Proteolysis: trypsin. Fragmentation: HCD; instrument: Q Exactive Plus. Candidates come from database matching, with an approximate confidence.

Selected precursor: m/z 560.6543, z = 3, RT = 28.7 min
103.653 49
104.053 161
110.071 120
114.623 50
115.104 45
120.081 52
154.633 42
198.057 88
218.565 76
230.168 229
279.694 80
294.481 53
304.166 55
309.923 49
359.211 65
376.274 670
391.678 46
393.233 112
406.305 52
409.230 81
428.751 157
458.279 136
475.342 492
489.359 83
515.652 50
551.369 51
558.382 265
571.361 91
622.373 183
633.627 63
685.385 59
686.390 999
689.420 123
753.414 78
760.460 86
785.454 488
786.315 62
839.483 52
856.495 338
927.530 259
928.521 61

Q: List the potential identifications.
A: (tmt)-EVLDVAAMM(ox)VK(tmt) (confidence 0.95)

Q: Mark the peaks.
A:
immonium M 104.053
intact tag 230.168
b1 359.211
y1 376.274
b2 458.279
y2 475.342
b3 571.361
y3 622.373
b4 686.390
y4-CH4SO 689.420
y4 753.414
b5 785.454
b6 856.495
b7 927.530

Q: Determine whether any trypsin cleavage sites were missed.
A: No, none.